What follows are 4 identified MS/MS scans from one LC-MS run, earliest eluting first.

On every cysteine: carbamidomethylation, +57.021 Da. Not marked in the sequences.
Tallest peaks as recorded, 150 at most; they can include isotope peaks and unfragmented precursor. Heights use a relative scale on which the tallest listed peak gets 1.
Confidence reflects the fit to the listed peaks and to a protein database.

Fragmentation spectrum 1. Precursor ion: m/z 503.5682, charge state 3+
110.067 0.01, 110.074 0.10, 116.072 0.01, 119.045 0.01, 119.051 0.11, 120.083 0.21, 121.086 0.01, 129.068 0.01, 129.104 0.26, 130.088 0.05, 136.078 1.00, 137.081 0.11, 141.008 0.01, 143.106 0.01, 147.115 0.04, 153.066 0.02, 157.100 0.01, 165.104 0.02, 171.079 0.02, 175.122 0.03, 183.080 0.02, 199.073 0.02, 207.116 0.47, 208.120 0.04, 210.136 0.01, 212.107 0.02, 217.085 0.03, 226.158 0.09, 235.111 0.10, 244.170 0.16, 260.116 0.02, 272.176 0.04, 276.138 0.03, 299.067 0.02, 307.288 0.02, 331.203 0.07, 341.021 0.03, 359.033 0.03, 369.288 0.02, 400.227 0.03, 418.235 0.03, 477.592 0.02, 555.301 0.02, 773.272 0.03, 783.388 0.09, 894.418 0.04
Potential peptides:
  AYTDFQNNHSSPK 99%
Formula: C65H93N19O23 | Matched intensity: 85% | Organism: Homo sapiens
Marked peaks:
147.12 → y1
244.17 → y2
331.20 → y3
418.24 → y4
555.30 → y5
783.39 → y7
235.11 → b2
129.10 → y1-H2O
130.09 → y1-NH3
226.16 → y2-H2O
157.10 → y3-H2O²⁺
400.23 → y4-H2O
894.42 → y8-NH3
207.12 → a2
199.07 → int(TD-H2O)
217.09 → int(TD)
276.14 → int(FQ)
110.07 → imm H
120.08 → imm F
136.08 → imm Y
121.09 → imm F+i
137.08 → imm Y+i
208.12 → a2+i

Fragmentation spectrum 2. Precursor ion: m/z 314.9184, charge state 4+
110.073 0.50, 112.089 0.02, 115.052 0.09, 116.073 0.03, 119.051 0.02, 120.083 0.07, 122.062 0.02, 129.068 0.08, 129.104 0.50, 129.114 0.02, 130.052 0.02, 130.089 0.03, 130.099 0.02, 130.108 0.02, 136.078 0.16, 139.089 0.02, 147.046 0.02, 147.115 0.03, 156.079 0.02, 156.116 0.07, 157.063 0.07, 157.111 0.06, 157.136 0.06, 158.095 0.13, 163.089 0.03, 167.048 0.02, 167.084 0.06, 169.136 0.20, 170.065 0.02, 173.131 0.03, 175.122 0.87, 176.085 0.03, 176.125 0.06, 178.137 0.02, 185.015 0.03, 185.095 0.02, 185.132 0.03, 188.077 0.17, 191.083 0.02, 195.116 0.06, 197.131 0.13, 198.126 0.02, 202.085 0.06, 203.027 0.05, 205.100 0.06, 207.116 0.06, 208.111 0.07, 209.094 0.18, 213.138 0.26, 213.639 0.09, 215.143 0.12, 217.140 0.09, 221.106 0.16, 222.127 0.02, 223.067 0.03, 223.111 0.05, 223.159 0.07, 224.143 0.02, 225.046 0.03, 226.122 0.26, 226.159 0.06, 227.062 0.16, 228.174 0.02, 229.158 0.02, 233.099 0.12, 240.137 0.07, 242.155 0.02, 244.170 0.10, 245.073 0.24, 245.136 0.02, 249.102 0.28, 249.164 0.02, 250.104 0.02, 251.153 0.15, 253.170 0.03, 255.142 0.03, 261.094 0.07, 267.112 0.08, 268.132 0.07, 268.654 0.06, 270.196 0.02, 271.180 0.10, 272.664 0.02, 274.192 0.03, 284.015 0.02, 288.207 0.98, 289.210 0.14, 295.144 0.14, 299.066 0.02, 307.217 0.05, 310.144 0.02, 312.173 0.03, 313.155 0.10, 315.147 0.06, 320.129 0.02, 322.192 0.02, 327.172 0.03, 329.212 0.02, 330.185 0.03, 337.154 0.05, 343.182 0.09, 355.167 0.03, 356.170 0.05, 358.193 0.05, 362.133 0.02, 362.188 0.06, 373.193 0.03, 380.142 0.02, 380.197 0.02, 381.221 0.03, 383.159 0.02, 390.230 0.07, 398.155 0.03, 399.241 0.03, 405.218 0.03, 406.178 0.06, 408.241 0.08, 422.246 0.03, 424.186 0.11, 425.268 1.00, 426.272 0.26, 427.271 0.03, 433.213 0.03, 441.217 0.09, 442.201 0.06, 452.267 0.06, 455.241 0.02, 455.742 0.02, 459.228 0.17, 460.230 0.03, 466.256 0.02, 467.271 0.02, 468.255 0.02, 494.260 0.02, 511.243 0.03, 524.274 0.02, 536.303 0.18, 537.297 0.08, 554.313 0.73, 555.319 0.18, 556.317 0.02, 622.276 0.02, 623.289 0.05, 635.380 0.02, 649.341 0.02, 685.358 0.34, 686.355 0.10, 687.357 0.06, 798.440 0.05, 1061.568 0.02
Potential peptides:
  SNKEIMEHIR 99%
Formula: C52H89N17O17S | Matched intensity: 59% | Organism: Homo sapiens
Marked peaks:
175.12 → y1
288.21 → y2
425.27 → y3
213.14 → y3²⁺
554.31 → y4
685.36 → y5
343.18 → y5²⁺
798.44 → y6
202.09 → b2
330.19 → b3
459.23 → b4
157.11 → y1-H2O
158.10 → y1-NH3
270.20 → y2-H2O
271.18 → y2-NH3
408.24 → y3-NH3
536.30 → y4-H2O
268.65 → y4-H2O²⁺
455.24 → y7-H2O²⁺
312.17 → b3-H2O
313.16 → b3-NH3
441.22 → b4-H2O
442.20 → b4-NH3
217.14 → int(IM-CO)
223.16 → int(HI-CO)
233.10 → int(ME-CO)
245.14 → int(IM)
249.10 → int(EH-H2O)
251.15 → int(HI)
261.09 → int(ME)
267.11 → int(EH)
362.19 → int(EHI-H2O)
380.14 → int(MEH-H2O)
380.20 → int(EHI)
398.16 → int(MEH)
511.24 → int(IMEH)
110.07 → imm H
112.09 → imm R-NH3
129.11 → imm R
176.13 → y1+i
213.64 → y3²⁺+i
250.10 → int(EH-H2O)+i
289.21 → y2+i
426.27 → y3+i
427.27 → y3+2i
455.74 → y7-H2O²⁺+i
460.23 → b4+i
555.32 → y4+i
556.32 → y4+2i
686.36 → y5+i
687.36 → y5+2i

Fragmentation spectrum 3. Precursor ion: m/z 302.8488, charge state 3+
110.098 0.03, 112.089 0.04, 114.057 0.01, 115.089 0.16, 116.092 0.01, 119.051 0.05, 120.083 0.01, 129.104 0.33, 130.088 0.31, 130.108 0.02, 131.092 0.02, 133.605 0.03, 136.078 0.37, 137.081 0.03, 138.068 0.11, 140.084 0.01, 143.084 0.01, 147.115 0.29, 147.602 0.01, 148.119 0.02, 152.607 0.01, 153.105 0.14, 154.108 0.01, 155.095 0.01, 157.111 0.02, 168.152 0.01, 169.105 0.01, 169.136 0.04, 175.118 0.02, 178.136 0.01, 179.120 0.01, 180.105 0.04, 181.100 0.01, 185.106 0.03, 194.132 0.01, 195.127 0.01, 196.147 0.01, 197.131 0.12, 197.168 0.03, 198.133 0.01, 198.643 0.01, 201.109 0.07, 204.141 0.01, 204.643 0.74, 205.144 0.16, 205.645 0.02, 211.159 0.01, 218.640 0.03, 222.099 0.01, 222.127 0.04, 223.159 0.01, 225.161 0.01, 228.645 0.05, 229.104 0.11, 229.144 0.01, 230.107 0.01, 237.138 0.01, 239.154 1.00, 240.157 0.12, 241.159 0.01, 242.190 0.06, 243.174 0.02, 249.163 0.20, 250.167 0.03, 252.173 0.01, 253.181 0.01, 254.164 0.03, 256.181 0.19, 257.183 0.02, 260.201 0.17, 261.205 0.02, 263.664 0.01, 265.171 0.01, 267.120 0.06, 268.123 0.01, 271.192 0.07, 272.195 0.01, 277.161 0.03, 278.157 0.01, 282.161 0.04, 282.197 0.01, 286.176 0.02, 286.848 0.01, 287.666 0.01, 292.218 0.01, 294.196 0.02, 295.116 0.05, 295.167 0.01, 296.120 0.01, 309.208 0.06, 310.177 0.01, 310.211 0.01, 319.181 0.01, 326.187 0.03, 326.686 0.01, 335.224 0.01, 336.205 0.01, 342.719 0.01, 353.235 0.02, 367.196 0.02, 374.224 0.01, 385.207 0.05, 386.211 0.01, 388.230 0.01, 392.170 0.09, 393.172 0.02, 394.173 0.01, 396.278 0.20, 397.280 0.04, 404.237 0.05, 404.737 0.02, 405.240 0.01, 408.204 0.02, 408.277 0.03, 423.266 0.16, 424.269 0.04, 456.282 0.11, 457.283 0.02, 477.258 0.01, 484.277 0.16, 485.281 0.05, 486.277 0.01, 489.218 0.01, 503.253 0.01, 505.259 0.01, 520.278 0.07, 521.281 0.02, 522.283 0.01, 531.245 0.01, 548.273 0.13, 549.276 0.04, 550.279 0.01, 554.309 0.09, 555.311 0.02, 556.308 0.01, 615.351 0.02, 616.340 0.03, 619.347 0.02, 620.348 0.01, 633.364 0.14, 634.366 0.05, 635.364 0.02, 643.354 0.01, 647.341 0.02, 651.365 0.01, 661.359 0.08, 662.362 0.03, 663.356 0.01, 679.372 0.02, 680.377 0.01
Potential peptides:
  VRPMYLK 99%
Formula: C42H71N11O9S | Matched intensity: 59% | Organism: Homo sapiens
Marked peaks:
147.12 → y1
260.20 → y2
423.27 → y3
554.31 → y4
651.37 → y5
326.19 → y5²⁺
404.24 → y6²⁺
256.18 → b2
353.24 → b3
484.28 → b4
647.34 → b5
129.10 → y1-H2O
130.09 → y1-NH3
242.19 → y2-H2O
243.17 → y2-NH3
239.15 → b2-NH3
120.08 → b2-NH3²⁺
335.22 → b3-H2O
336.21 → b3-NH3
456.28 → a4
619.35 → a5
201.11 → int(PM-CO)
229.10 → int(PM)
249.16 → int(YL-CO)
254.16 → int(RP)
267.12 → int(MY-CO)
277.16 → int(YL)
295.12 → int(MY)
385.21 → int(RPM)
392.17 → int(PMY)
408.20 → int(MYL)
505.26 → int(PMYL)
548.27 → int(RPMY)
112.09 → imm R-NH3
136.08 → imm Y
130.11 → y1-H2O+i
131.09 → y1-NH3+i
137.08 → imm Y+i
148.12 → y1+i
230.11 → int(PM)+i
240.16 → b2-NH3+i
241.16 → b2-NH3+2i
250.17 → int(YL-CO)+i
257.18 → b2+i
261.21 → y2+i
268.12 → int(MY-CO)+i
296.12 → int(MY)+i
326.69 → y5²⁺+i
386.21 → int(RPM)+i
393.17 → int(PMY)+i
394.17 → int(PMY)+2i
404.74 → y6²⁺+i
405.24 → y6²⁺+2i
424.27 → y3+i
457.28 → a4+i
485.28 → b4+i
549.28 → int(RPMY)+i
550.28 → int(RPMY)+2i
555.31 → y4+i
620.35 → a5+i

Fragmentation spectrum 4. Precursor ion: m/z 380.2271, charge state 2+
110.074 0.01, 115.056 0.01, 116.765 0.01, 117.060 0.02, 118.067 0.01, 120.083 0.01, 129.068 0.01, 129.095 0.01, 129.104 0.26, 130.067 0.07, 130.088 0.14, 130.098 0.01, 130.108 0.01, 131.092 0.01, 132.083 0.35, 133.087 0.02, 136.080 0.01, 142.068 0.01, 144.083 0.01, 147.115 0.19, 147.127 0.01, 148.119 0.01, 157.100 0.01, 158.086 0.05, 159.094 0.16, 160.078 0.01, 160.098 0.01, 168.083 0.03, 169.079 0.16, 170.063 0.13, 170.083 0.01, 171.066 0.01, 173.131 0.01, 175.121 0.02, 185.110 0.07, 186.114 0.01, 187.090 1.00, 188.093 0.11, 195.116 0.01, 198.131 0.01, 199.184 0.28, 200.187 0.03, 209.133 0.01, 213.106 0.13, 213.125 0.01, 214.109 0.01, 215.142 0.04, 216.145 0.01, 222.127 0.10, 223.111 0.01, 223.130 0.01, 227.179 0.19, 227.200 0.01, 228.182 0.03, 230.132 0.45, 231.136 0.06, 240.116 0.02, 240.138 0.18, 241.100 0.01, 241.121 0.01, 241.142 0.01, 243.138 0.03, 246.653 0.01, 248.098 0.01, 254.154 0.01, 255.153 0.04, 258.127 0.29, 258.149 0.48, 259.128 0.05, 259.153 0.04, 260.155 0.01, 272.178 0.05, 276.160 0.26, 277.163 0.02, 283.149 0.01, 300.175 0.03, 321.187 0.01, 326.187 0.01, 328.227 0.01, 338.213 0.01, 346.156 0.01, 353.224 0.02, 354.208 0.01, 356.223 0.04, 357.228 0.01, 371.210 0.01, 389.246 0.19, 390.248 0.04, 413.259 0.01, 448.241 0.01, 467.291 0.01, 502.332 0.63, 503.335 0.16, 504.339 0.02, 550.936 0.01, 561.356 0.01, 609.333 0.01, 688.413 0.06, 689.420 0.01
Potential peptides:
  AWLLEK 98%
Formula: C37H58N8O9 | Matched intensity: 60%
Marked peaks:
147.12 → y1
276.16 → y2
389.25 → y3
502.33 → y4
688.41 → y5
258.13 → b2
371.21 → b3
129.10 → y1-H2O
130.09 → y1-NH3
258.15 → y2-H2O
240.12 → b2-H2O
230.13 → a2
199.18 → int(LL-CO)
215.14 → int(LE-CO)
227.18 → int(LL)
243.14 → int(LE)
272.18 → int(WL-CO)
300.18 → int(WL)
338.21 → int(LLE-H2O)
356.22 → int(LLE)
413.26 → int(WLL)
159.09 → imm W
131.09 → y1-NH3+i
148.12 → y1+i
160.10 → imm W+i
200.19 → int(LL-CO)+i
216.15 → int(LE-CO)+i
228.18 → int(LL)+i
231.14 → a2+i
259.13 → b2+i
259.15 → y2-H2O+i
260.16 → y2-H2O+2i
277.16 → y2+i
357.23 → int(LLE)+i
390.25 → y3+i
503.34 → y4+i
504.34 → y4+2i
689.42 → y5+i

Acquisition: Organism of origin: Homo sapiens. The digest was prepared with trypsin. Fragmentation technique: HCD.